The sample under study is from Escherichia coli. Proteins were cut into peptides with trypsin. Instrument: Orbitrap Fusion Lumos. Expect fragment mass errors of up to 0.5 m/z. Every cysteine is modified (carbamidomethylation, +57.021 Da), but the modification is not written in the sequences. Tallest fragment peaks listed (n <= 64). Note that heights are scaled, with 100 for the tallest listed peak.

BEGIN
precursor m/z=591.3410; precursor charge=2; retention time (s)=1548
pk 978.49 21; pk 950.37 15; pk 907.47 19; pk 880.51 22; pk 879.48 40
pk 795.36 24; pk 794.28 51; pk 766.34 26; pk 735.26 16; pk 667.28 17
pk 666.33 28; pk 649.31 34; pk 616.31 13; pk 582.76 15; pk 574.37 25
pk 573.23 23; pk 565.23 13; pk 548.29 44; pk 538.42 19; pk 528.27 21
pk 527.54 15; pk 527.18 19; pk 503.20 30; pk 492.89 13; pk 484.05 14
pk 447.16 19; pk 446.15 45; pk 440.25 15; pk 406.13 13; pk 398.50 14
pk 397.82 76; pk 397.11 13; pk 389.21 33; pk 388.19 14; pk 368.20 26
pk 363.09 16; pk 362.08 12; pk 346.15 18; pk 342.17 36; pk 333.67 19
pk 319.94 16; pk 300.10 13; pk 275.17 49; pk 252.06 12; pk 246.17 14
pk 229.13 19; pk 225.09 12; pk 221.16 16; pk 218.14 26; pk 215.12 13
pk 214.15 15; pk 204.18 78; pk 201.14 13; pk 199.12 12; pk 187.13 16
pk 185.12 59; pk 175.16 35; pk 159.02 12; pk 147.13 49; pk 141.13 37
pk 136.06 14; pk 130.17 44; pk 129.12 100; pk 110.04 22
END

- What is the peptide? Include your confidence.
  PNRVAQQLAGK (0.99)

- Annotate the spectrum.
  147.13 (y1+) | 204.18 (y2+) | 275.17 (y3+) | 388.19 (y4+) | 368.20 (b3+) | 538.42 (b5+) | 666.33 (b6+) | 794.28 (b7+) | 397.82 (b7++) | 907.47 (b8+) | 978.49 (b9+) | 129.12 (y1-H2O+) | 187.13 (y2-NH3+) | 649.31 (b6-NH3+) | 795.36 (b7+ isotope)